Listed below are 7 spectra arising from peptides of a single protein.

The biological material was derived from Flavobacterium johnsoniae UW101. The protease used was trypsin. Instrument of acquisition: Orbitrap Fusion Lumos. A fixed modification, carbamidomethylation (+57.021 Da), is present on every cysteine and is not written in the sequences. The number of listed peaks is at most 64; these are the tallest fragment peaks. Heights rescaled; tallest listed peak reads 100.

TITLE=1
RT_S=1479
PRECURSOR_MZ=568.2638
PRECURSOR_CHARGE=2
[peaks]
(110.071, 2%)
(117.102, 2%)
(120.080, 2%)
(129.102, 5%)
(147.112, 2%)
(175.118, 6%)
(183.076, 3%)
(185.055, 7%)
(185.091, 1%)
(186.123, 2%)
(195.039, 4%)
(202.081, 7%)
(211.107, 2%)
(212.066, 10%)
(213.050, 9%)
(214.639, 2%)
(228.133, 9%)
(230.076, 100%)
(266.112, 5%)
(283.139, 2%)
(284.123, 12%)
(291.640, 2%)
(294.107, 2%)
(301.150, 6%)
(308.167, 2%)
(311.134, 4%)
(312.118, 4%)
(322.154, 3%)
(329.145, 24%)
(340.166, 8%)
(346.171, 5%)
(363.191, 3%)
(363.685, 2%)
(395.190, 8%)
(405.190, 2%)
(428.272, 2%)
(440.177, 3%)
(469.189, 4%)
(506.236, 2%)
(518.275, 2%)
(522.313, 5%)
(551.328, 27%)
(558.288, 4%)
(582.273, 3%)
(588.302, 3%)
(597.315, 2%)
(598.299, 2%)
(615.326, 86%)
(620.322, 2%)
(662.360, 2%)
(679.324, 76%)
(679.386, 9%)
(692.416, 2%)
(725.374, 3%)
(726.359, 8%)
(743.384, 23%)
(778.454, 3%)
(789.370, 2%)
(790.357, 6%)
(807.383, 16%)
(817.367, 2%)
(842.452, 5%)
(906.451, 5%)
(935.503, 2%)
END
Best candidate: DNVQPLM[Oxidation]M[Oxidation]R
Chance of being right: 99%
Could also be: none
What each peak is: y_1 175.12, a_2 202.08, b_2-H2O 212.07, b_2-NH3 213.05, internal VQ 228.13, b_2 230.08, y_4²⁺ 291.64, a_3 301.15, y_5-CH4SO²⁺ 308.17, b_3-H2O 311.13, b_3-NH3 312.12, y_2 322.15, b_3 329.15, y_5²⁺ 340.17, y_3-CH4SO 405.19, b_4-NH3 440.18, y_3 469.19, y_4-CH4SO 518.28, y_4 582.27, y_5-CH4SO 615.33, y_5 679.32, y_6-CH4SO 743.38, y_6-NH3 790.36, y_6 807.38, y_7-CH4SO 842.45, y_7 906.45

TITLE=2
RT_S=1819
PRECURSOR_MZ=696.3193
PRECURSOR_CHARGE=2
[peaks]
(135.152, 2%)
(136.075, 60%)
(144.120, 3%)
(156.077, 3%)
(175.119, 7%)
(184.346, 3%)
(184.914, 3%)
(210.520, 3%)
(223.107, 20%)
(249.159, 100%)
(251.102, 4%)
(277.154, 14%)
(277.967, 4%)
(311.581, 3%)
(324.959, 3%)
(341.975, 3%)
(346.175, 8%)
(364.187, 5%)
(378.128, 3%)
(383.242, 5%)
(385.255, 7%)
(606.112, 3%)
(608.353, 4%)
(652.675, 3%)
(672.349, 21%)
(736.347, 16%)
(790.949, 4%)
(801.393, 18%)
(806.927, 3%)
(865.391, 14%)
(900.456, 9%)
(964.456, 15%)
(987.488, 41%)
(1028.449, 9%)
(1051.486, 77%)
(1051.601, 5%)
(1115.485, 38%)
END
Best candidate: YISYEGM[Oxidation]M[Oxidation]PIR
Chance of being right: 99%
Could also be: none
What each peak is: imm(Y) 136.08, y_1 175.12, internal SY-CO 223.11, a_2 249.16, internal SY 251.10, b_2 277.15, b_3-H2O 346.18, b_3 364.19, y_3 385.26, y_6-CH4SO 672.35, y_6 736.35, y_7-CH4SO 801.39, y_7 865.39, y_8-CH4SO 964.46, y_8 1028.45, y_9-CH4SO 1051.49, y_9 1115.49

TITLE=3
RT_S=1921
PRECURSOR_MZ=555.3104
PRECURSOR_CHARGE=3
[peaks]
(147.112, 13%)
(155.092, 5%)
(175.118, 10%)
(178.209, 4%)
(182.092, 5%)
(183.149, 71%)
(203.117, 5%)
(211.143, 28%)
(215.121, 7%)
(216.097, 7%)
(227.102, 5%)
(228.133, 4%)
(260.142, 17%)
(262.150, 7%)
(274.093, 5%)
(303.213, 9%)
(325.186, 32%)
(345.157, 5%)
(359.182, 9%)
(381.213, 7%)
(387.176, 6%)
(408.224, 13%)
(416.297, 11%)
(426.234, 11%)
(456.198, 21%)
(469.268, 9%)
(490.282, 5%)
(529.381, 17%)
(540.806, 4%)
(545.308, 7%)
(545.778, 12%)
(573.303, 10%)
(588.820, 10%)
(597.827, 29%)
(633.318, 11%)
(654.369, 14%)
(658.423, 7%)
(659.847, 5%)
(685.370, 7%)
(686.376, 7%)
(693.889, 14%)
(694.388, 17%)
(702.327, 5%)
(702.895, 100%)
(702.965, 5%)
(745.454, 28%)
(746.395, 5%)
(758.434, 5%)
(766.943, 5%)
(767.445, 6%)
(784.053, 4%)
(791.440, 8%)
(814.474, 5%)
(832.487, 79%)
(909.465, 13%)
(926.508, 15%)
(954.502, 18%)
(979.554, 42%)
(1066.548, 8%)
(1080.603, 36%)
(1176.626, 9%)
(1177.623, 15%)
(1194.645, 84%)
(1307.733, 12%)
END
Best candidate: MKPINTFSSELLRK
Chance of being right: 99%
Could also be: none
What each peak is: y_1 147.11, internal PI-CO 183.15, internal PI 211.14, internal NT 216.10, internal IN 228.13, b_2 260.14, y_2 303.21, internal PIN 325.19, y_3 416.30, internal PINT 426.23, y_8²⁺ 490.28, y_4 529.38, y_9²⁺ 540.81, internal PINTF 573.30, y_10-H2O²⁺ 588.82, y_10²⁺ 597.83, y_11²⁺ 654.37, y_5 658.42, b_6 685.37, y_12-H2O²⁺ 693.89, y_12-H2O²⁺ isotope 694.39, y_12²⁺ 702.90, y_6 745.45, y_13-NH3²⁺ 758.43, y_13²⁺ 766.94, y_13²⁺ isotope 767.45, y_7-H2O 814.47, y_7 832.49, y_8 979.55, y_9 1080.60, y_10-H2O 1176.63, y_10-NH3 1177.62, y_10 1194.65, y_11 1307.73

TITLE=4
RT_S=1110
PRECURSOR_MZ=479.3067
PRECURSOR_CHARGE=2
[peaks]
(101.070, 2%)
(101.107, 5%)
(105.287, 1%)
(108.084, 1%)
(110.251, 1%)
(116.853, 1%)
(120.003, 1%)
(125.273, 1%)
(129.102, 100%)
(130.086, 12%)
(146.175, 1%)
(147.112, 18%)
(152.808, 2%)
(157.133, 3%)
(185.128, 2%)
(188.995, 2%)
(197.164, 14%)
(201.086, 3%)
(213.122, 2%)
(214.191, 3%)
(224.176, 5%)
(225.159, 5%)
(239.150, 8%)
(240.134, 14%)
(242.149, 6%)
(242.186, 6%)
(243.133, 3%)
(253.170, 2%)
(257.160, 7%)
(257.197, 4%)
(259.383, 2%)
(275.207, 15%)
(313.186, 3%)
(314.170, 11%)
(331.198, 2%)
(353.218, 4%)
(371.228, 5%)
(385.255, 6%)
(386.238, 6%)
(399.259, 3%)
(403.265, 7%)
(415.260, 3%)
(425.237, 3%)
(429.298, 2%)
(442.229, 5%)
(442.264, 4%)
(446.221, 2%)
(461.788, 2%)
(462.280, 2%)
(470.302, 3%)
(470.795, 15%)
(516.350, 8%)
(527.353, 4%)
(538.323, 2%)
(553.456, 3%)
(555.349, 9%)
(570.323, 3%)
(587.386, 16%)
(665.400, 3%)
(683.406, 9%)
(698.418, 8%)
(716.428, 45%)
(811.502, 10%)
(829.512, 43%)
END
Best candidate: KLEAIQKK
Chance of being right: 99%
Could also be: none
What each peak is: imm(Q) 101.07, a_1 101.11, y_1-H2O 129.10, y_1-NH3 130.09, y_1 147.11, internal AI-CO 157.13, internal AI 185.13, internal EA 201.09, b_4-NH3²⁺ 213.12, a_2 214.19, b_2-H2O 224.18, b_2-NH3 225.16, internal IQ 242.15, b_2 242.19, internal LE 243.13, internal QK 257.16, y_2-H2O 257.20, y_2 275.21, internal AIQ 313.19, internal LEA 314.17, b_3-H2O 353.22, b_3 371.23, y_3-H2O 385.26, y_3-NH3 386.24, y_3 403.27, y_7²⁺ 415.26, b_4-NH3 425.24, internal EAIQ 442.23, b_4 442.26, p-H2O²⁺ 470.30, p-NH3²⁺ 470.80, y_4 516.35, a_5 527.35, b_5-NH3 538.32, b_5 555.35, y_5 587.39, b_6-H2O 665.40, b_6 683.41, y_6-H2O 698.42, y_6 716.43, b_7 811.50, y_7 829.51

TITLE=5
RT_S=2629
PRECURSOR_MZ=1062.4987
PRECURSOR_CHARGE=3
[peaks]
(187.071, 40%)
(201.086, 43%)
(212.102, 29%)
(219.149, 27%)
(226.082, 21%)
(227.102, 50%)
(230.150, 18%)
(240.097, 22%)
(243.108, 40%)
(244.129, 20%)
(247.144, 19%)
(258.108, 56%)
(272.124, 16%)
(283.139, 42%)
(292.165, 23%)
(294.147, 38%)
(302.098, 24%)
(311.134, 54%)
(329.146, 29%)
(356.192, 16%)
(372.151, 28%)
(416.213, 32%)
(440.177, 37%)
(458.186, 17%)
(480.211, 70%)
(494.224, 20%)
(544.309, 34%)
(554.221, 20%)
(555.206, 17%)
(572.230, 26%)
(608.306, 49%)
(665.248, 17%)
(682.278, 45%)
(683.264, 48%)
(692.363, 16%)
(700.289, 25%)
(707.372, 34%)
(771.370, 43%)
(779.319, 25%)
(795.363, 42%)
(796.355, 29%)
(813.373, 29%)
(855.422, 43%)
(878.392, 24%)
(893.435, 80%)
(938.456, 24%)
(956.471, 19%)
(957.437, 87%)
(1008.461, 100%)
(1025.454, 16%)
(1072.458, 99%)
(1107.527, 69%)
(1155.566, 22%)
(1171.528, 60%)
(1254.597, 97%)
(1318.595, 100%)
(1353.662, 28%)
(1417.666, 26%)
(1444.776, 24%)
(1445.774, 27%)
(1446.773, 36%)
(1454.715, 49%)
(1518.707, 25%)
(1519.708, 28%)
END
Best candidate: EGAAENQIYSDKTFLTVFVDGEYKGEM[Oxidation]K
Chance of being right: 99%
Could also be: none
What each peak is: b_2 187.07, internal AE 201.09, internal VF-CO 219.15, y_2-CH4SO 230.15, b_3-H2O 240.10, internal NQ 243.11, internal DK 244.13, internal VF 247.14, b_3 258.11, internal AAE 272.12, internal YK 292.17, y_2 294.15, internal DGE 302.10, b_4-H2O 311.13, b_4 329.15, internal NQI 356.19, internal ENQ 372.15, y_4-CH4SO 416.21, b_5-H2O 440.18, b_5 458.19, y_4 480.21, internal YSDK 494.22, y_5-CH4SO 544.31, b_6-H2O 554.22, b_6-NH3 555.21, b_6 572.23, y_5 608.31, b_7-H2O 682.28, b_7-NH3 683.26, b_7 700.29, y_6-CH4SO 707.37, y_6 771.37, b_8-H2O 795.36, b_8 813.37, y_8-CH4SO 893.44, y_8 957.44, y_9-CH4SO 1008.46, y_9 1072.46, y_10-CH4SO 1107.53, y_10 1171.53, y_11-CH4SO 1254.60, y_11 1318.60, y_12-CH4SO 1353.66, y_12 1417.67, y_13-CH4SO 1454.72, y_13 1518.71, y_13 isotope 1519.71

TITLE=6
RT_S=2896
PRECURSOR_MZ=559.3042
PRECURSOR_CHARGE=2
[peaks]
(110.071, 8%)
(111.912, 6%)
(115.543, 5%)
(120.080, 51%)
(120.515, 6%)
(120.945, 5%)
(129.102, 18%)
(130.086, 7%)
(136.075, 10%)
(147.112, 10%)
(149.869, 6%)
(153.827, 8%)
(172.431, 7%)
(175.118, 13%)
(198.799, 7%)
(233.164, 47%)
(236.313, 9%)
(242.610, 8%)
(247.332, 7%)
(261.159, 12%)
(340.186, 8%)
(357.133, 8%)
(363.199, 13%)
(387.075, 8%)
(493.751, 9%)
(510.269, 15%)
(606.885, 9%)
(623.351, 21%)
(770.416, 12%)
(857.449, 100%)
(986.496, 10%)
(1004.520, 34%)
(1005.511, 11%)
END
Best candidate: IFSFLFSTR
Chance of being right: 99%
Could also be: none
What each peak is: imm(F) 120.08, y_1 175.12, a_2 233.16, b_2 261.16, y_3 363.20, y_4 510.27, y_5 623.35, y_6 770.42, y_7 857.45, y_8 1004.52

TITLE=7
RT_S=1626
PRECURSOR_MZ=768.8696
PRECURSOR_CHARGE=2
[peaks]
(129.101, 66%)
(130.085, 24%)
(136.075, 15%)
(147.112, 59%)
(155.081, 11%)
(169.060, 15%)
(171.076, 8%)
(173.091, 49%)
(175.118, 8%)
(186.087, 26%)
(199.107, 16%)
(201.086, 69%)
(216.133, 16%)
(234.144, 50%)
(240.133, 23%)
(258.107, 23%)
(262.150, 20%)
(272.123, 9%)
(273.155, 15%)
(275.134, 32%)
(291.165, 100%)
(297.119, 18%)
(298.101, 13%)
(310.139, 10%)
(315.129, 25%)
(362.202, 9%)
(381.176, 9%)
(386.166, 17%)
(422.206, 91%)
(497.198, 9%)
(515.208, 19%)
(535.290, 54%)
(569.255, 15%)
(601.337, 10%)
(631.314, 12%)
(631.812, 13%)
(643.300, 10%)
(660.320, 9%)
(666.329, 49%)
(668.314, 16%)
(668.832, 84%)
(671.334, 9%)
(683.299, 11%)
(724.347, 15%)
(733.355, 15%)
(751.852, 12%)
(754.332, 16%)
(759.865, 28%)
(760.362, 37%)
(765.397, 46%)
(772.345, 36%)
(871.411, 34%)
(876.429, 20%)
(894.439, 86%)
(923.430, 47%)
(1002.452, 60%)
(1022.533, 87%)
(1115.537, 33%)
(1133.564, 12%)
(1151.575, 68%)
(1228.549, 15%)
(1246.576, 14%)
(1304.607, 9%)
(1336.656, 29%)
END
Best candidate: AEGQEKEVMLMGSK
Chance of being right: 99%
Could also be: none
What each peak is: y_1-H2O 129.10, y_1-NH3 130.09, y_1 147.11, a_2 173.09, internal GQ 186.09, b_2 201.09, y_2-H2O 216.13, y_2 234.14, b_3 258.11, y_3-H2O 273.16, y_3 291.17, internal EGQ-H2O 297.12, internal EGQ 315.13, b_4 386.17, y_4 422.21, b_5-H2O 497.20, b_5 515.21, y_5 535.29, y_11-H2O²⁺ 631.31, y_11-NH3²⁺ 631.81, b_6 643.30, y_12-NH3²⁺ 660.32, y_6 666.33, y_12²⁺ 668.83, y_13-H2O²⁺ 724.35, y_13²⁺ 733.36, b_7-H2O 754.33, p-H2O²⁺ 759.87, p-NH3²⁺ 760.36, y_7 765.40, b_7 772.35, b_8 871.41, y_8-H2O 876.43, y_8 894.44, b_9 1002.45, y_9 1022.53, b_10 1115.54, y_10-H2O 1133.56, y_10 1151.58, b_11 1246.58, y_12 1336.66

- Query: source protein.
  Cytochrome c assembly protein (Fjoh_2951, A5FFP0).

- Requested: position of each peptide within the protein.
  IFSFLFSTR (5-13), YISYEGMMPIR (98-108), EGAAENQIYSDKTFLTVFVDGEYKGEMK (109-136), DNVQPLMMR (261-269), AEGQEKEVMLMGSK (313-326), KLEAIQKK (461-468), MKPINTFSSELLRK (557-570).

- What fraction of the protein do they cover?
  9% (93 of 1074 residues).